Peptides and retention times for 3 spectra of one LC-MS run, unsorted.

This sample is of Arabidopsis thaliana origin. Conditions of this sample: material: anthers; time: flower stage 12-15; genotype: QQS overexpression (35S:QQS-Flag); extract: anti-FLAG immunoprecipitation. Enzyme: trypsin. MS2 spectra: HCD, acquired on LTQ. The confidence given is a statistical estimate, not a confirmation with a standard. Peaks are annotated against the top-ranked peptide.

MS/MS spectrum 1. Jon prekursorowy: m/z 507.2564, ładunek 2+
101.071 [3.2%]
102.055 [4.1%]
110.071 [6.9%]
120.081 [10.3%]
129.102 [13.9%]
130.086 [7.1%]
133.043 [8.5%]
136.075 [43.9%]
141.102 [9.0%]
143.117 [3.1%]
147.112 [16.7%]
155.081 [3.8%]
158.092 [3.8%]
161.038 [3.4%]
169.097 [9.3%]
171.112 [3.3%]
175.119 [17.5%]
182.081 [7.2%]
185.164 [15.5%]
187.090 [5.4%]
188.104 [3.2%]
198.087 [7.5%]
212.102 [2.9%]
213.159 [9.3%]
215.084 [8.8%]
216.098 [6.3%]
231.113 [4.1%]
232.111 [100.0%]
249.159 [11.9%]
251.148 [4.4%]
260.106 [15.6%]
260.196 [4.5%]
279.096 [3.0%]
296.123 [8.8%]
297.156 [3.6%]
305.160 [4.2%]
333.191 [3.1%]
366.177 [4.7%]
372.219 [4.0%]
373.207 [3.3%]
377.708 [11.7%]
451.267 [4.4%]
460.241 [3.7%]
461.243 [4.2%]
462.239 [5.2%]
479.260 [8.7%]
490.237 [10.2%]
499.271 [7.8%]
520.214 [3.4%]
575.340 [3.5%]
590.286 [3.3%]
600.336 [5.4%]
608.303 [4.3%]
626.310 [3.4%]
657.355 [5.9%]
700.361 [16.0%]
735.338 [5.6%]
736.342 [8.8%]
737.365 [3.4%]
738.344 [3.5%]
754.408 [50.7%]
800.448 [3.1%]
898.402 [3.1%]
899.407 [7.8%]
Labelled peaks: 102.055 immonium E; 129.102 y1-H2O; 130.086 y1-NH3; 133.043 a1; 147.112 y1; 232.111 a2; 260.106 b2; 366.177 internal PGPN; 377.708 y7²⁺; 479.260 internal PGPNI; 600.336 y5; 608.303 internal PGPNIE; 657.355 y6; 754.408 y7
Best hit: C(+57.02)VPGPNIEK
How sure: 0.95
Recorded at 14.0 min

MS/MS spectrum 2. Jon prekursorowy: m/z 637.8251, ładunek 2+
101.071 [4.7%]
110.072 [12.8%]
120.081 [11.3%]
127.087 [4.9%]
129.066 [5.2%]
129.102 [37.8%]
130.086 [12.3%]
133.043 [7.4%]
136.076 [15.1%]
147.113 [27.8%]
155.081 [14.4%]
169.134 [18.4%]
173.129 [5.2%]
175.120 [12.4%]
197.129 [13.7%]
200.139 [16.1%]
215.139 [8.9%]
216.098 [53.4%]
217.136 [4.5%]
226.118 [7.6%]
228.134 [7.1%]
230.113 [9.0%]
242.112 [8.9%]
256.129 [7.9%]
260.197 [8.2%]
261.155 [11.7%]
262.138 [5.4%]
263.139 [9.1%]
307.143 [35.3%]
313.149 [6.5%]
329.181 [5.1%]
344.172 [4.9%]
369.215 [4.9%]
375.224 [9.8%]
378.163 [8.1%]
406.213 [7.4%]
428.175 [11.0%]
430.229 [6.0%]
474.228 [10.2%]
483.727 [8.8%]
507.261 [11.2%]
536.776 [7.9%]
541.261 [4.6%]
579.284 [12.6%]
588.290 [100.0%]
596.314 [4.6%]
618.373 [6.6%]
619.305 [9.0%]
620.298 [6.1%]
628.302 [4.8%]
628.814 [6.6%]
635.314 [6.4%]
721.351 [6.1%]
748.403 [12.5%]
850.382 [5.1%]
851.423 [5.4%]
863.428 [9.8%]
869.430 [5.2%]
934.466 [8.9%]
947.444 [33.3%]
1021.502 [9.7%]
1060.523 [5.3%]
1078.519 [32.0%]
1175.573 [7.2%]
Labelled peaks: 101.071 immonium Q; 127.087 internal PG-CO; 129.102 y1-H2O; 130.086 y1-NH3; 133.043 immonium C(cam); 147.113 y1; 155.081 internal PG; 169.134 a2; 197.129 b2; 216.098 internal GSA; 230.113 internal QT; 242.112 internal PGS; 307.143 y2; 313.149 internal PGSA; 329.181 internal QTV; 406.213 y3; 428.175 internal PGSAD; 507.261 y4; 541.261 internal PGSADL; 579.284 y11-H2O²⁺; 588.290 y11²⁺; 628.814 prec-H2O²⁺; 635.314 y5; 748.403 y6; 851.423 b9-H2O; 863.428 y7; 869.430 b9; 934.466 y8; 1021.502 y9; 1078.519 y10; 1175.573 y11
Best hit: VPGSADLQTVC(+57.02)K
How sure: 0.99
Recorded at 19.0 min

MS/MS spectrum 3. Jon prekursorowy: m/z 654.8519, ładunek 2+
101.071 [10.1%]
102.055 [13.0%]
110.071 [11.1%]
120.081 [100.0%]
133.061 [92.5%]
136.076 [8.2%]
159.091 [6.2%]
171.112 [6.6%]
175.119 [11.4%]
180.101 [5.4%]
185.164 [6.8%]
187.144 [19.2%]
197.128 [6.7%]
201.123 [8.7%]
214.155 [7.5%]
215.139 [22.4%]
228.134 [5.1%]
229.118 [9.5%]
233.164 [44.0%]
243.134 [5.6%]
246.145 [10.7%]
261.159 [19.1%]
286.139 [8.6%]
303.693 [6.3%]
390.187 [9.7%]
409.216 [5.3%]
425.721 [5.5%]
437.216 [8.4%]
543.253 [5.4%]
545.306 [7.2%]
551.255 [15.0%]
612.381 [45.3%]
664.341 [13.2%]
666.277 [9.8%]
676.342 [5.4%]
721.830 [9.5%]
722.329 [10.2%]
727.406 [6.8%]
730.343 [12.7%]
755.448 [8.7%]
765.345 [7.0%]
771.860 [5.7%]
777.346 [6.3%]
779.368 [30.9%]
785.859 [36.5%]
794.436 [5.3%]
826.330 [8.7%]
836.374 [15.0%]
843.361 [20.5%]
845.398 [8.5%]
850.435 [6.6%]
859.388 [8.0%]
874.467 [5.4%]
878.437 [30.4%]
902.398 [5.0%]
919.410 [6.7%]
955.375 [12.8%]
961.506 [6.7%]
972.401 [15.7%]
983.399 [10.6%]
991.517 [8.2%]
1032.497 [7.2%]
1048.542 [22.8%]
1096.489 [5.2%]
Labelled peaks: 101.071 immonium Q; 120.081 immonium F; 175.119 y1; 233.164 a2; 261.159 b2; 612.381 y5; 727.406 y6; 874.467 y7; 961.506 y8; 1048.542 y9
Best hit: LFSSFDPVIQR
How sure: 0.99
Recorded at 43.6 min